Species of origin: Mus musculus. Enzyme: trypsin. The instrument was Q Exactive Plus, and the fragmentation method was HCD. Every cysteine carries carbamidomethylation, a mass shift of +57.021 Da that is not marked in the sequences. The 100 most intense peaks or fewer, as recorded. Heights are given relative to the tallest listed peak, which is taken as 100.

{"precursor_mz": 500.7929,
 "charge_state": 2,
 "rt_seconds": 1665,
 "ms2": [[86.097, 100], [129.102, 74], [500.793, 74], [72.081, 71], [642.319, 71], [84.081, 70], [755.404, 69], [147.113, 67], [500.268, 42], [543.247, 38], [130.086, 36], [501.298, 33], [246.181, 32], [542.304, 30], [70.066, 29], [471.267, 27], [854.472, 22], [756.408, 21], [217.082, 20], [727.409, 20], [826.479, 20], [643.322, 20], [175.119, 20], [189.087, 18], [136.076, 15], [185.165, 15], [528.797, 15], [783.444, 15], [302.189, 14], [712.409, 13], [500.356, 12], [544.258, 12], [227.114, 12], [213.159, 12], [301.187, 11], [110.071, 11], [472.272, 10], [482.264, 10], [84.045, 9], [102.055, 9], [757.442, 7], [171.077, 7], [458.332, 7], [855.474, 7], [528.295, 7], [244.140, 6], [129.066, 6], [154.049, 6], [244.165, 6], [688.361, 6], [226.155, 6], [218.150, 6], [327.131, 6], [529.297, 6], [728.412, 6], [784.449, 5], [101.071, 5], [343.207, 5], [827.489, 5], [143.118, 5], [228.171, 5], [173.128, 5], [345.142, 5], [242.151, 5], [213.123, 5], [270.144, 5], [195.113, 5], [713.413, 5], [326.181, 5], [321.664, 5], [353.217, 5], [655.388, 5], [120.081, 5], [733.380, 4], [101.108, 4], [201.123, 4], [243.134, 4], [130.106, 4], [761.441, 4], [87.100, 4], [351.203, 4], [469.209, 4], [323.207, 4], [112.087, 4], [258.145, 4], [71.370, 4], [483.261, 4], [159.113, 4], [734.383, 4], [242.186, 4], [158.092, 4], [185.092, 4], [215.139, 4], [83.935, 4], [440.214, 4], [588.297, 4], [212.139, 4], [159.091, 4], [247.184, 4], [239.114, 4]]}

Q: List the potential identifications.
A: SRPSDVIVK
Confidence: 0.95

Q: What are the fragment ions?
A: 147.113: y1+, 246.181: y2+, 458.332: y4+, 757.442: y7+, 244.140: b2+, 543.247: b5+, 642.319: b6+, 321.664: b6++, 755.404: b7+, 854.472: b8+, 129.102: y1-H2O+, 130.086: y1-NH3+, 228.171: y2-H2O+, 227.114: b2-NH3+, 727.409: a7+, 826.479: a8+, 500.793: p++, 185.092: internal PS, 185.165: internal VI-CO, 213.159: internal VI, 70.066: immonium P, 72.081: immonium V, 84.081: immonium K-NH3, 86.097: immonium L/I, 101.108: immonium K, 112.087: immonium R-NH3, 87.100: immonium L/I isotope, 130.106: y1-H2O+ isotope, 247.184: y2+ isotope, 501.298: p++ isotope, 643.322: b6+ isotope, 728.412: a7+ isotope, 756.408: b7+ isotope, 827.489: a8+ isotope, 855.474: b8+ isotope
Probable co-eluting peptide: SEAGLAGAPAR/2 at m/z 500.26, with 175.119: y1+, 217.082: b2+, 343.207: y3+, 345.142: b4+, 471.267: y5+, 542.304: y6+, 655.388: y7+, 712.409: y8+, 783.444: y9+